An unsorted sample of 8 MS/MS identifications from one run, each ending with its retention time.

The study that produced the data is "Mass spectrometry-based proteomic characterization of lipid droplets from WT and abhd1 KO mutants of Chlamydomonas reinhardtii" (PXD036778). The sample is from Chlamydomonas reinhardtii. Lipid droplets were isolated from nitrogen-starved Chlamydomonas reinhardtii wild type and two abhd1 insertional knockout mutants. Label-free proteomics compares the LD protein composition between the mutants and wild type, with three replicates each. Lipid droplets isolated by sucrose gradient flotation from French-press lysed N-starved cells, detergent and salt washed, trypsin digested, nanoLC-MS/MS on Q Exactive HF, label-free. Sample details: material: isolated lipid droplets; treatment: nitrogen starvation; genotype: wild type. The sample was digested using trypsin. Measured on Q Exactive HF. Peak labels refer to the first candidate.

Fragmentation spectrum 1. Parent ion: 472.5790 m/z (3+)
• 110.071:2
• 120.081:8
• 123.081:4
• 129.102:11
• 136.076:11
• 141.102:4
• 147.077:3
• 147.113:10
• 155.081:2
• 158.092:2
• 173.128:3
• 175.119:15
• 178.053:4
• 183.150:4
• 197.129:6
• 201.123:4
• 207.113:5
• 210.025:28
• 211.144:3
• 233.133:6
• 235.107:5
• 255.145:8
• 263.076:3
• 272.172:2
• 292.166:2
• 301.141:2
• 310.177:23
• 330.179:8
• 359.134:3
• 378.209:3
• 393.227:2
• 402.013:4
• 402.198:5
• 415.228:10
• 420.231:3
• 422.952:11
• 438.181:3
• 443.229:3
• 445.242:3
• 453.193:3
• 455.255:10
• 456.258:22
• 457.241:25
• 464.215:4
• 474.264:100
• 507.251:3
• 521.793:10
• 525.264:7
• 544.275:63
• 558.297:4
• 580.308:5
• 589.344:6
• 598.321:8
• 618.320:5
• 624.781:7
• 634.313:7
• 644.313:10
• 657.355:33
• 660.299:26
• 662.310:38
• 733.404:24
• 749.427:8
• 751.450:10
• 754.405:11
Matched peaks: 147.11 [y1], 310.18 [y2], 457.24 [y3], 544.28 [y4], 657.36 [y5], 754.41 [y6], 662.31 [b6], 129.10 [y1-H2O], 292.17 [y2-H2O], 147.08 [y2-NH3++], 644.31 [b6-H2O], 233.13 [a2], 402.20 [internal KSEG], 445.24 [internal PLSF], 120.08 [imm(F)], 136.08 [imm(Y)]
Possible peptides:
- M[Oxidation]IKSEGPLSFYK | very high
tR = 66.5 min

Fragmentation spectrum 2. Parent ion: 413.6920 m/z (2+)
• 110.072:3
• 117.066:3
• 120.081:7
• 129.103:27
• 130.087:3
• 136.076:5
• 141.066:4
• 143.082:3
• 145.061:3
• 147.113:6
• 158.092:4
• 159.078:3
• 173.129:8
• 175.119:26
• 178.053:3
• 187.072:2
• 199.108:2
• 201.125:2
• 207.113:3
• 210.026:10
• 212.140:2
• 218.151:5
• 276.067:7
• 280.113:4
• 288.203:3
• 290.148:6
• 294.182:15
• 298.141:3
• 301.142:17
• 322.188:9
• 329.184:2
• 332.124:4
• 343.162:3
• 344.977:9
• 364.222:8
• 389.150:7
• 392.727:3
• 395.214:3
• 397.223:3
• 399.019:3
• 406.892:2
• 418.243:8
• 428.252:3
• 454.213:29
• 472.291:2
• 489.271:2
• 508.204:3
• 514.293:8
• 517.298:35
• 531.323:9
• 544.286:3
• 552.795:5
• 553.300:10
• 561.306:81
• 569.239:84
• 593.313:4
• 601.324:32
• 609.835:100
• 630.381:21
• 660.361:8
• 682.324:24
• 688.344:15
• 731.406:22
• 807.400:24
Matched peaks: 147.11 [y1], 294.18 [y2], 454.21 [y3], 569.24 [y4], 682.32 [y5], 145.06 [b2], 129.10 [y1-H2O], 130.09 [y1-NH3], 117.07 [a2], 389.15 [internal LDC[Carbamidomethyl]], 120.08 [imm(F)]
Possible peptides:
- GSLDC[Carbamidomethyl]FK | very high
tR = 37.5 min

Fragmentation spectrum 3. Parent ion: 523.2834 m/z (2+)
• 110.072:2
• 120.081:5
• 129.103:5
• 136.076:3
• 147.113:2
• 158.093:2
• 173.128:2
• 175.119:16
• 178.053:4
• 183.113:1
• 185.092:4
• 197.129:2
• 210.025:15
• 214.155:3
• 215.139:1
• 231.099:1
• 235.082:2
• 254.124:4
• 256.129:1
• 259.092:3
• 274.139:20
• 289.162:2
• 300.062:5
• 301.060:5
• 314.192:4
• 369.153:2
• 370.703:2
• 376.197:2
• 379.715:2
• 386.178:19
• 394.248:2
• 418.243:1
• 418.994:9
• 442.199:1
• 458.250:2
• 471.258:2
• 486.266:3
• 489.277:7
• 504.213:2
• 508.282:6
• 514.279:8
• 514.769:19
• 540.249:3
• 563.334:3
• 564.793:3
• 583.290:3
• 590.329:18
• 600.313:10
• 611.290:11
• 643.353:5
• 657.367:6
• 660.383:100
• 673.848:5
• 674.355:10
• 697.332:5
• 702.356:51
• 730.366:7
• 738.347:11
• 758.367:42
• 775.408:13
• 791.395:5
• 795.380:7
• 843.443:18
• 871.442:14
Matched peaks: 175.12 [y1], 563.33 [y5], 660.38 [y6], 775.41 [y7], 386.18 [b3], 540.25 [b5], 611.29 [b6], 871.44 [b8], 158.09 [y1-NH3], 418.24 [y3-NH3], 489.28 [y4-NH3], 643.35 [y6-NH3], 254.12 [b2-NH3], 369.15 [b3-NH3], 843.44 [a8], 514.28 [prec-H2O++], 514.77 [prec-NH3++], 120.08 [imm(F)]
Possible peptides:
- NRDPGAFLR | high
tR = 37.6 min

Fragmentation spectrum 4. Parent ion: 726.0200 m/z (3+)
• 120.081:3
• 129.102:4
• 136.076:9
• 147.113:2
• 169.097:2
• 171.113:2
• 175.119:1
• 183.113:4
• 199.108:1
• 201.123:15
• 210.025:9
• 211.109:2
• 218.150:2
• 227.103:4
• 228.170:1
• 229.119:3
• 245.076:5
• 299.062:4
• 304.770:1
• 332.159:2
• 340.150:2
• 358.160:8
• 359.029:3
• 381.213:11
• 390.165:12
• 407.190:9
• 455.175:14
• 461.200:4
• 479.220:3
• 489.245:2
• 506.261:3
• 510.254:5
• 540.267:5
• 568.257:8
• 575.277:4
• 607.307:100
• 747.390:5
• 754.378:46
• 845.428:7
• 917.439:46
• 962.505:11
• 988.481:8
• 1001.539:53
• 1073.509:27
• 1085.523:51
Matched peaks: 147.11 [y1], 218.15 [y2], 381.21 [y3], 510.25 [y4], 607.31 [y5], 754.38 [y6], 917.44 [y7], 988.48 [y8], 1085.52 [y9], 229.12 [b2], 358.16 [b3], 129.10 [y1-H2O], 211.11 [b2-H2O], 340.15 [b3-H2O], 455.18 [b4-H2O], 568.26 [b5-H2O], 1073.51 [b9-H2O], 201.12 [a2], 169.10 [internal PA], 199.11 [internal PE-CO], 227.10 [internal PE], 228.17 [internal VK], 245.08 [internal ED], 332.16 [internal PAY], 390.17 [internal PEY], 407.19 [internal KYD], 461.20 [internal PEYA], 506.26 [internal VKYD], 120.08 [imm(F)], 136.08 [imm(Y)]
Possible peptides:
- EVEDLVKYDPAYFPEYAK | very high
tR = 115.7 min

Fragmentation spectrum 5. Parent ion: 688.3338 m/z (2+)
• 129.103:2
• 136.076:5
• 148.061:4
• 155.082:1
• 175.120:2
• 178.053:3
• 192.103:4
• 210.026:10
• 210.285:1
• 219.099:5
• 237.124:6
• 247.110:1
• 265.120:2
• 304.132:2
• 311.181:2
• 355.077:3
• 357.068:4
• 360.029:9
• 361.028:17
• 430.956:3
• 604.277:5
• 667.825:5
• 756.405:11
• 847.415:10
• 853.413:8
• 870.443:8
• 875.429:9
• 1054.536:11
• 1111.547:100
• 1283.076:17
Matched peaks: 148.06 [y1], 219.10 [y2], 756.41 [y8], 870.44 [y9], 1054.54 [y11], 1111.55 [y12], 265.12 [b2], 847.42 [b8], 853.41 [y9-NH3], 247.11 [b2-H2O], 304.13 [b3-H2O], 237.12 [a2], 155.08 [internal GP], 136.08 [imm(Y)]
Possible peptides:
- YTGPSNARPAAAAE | very high
tR = 26.6 min

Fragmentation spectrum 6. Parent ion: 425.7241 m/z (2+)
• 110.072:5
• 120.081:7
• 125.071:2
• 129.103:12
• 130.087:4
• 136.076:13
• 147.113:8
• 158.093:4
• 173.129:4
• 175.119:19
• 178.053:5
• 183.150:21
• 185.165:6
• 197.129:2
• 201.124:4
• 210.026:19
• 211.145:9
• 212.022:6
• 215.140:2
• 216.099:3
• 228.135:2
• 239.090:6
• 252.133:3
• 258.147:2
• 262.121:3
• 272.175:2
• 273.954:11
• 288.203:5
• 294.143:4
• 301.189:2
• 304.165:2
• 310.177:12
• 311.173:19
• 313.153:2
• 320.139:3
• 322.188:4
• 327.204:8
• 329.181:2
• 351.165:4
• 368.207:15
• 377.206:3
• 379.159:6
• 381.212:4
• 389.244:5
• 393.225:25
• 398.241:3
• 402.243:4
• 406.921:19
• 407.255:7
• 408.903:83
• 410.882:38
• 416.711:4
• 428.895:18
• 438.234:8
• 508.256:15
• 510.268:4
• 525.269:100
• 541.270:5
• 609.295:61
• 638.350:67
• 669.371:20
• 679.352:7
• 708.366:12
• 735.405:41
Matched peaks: 175.12 [y1], 322.19 [y2], 393.23 [y3], 508.26 [y4], 609.30 [y5], 708.37 [y6], 158.09 [y1-NH3], 125.07 [b2-H2O], 120.08 [imm(F)]
Possible peptides:
- AAVTDAFR | very high
tR = 40.2 min

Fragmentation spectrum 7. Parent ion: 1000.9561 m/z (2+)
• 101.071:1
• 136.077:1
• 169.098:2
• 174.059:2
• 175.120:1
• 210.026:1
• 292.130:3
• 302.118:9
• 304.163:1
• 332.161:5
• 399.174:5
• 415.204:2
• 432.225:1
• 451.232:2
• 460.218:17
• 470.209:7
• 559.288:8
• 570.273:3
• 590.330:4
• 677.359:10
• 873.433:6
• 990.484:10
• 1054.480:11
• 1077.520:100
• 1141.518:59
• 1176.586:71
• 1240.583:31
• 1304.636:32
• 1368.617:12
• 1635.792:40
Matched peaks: 175.12 [y1], 590.33 [y6], 677.36 [y7], 1054.48 [y10], 1141.52 [y11], 1240.58 [y12], 174.06 [b1], 302.12 [b2], 399.17 [b3], 470.21 [b4], 990.48 [y10-CH4SO], 1077.52 [y11-CH4SO], 1176.59 [y12-CH4SO], 1635.79 [y16-CH4SO], 332.16 [internal PAY], 460.22 [internal QPAY], 559.29 [internal PAYQV], 101.07 [imm(Q)], 136.08 [imm(Y)]
Possible peptides:
- [Acetyl]-MQPAYQVSTM[Oxidation]ESSSGLAR | very high
tR = 83.7 min

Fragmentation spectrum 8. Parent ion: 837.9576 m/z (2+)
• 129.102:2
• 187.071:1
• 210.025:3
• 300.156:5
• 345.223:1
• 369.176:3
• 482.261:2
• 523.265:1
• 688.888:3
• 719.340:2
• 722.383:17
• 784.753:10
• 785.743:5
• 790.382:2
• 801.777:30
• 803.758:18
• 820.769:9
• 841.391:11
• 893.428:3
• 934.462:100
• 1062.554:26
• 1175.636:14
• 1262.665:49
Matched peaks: 345.22 [y3], 722.38 [y6], 934.46 [y8], 1062.55 [y9], 1175.64 [y10], 1262.67 [y11], 187.07 [b2], 300.16 [b3], 523.27 [y9-NH3++], 482.26 [b5-H2O]
Possible peptides:
- EGIISLKPDTFEGLR | very high
tR = 107.9 min